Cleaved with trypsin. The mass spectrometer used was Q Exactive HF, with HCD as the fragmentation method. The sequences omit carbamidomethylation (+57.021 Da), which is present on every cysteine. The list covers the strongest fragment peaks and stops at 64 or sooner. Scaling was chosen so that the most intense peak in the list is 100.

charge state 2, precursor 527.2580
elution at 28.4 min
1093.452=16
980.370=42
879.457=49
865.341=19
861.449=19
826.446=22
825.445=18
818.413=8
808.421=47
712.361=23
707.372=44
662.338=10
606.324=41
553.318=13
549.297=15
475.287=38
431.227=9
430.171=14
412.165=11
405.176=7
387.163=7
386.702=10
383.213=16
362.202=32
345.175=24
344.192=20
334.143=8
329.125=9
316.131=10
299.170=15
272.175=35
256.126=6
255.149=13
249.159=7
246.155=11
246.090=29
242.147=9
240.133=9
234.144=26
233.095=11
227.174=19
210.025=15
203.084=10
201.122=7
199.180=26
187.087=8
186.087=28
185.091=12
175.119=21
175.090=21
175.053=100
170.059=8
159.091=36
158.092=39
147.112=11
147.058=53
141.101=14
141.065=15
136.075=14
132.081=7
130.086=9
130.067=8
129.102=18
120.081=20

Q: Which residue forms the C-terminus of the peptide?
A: Lysine (K)

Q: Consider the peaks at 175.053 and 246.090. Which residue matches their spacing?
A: Gap of 71.037 observed, consistent with residue mass 71.037 for alanine (A).

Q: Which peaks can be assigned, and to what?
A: y1 +K at 147.112; y2 +S at 234.144; y3 +Q at 362.202; y4 +I at 475.287; y5 +M at 606.324; y6 +T at 707.372; y7 +T at 808.421; y8 +A at 879.457; b1 +(carb)-M at 175.053; b2 +A at 246.090; y1-H2O at 129.102; y1-NH3 at 130.086; y3-H2O at 344.192; y3-NH3 at 345.175; y8-H2O at 861.449; y8-H2O^2+ at 431.227; b3-H2O at 329.125; b4-H2O at 430.171; a1 at 147.058; int. TM at 233.095; int. IQ at 242.147; int. TTM-H2O at 316.131; int. TTM at 334.143; int. ATTM at 405.176

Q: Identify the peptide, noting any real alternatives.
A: (carb)-MATTMIQSK
Conf.: 0.90

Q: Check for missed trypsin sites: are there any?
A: No site was missed.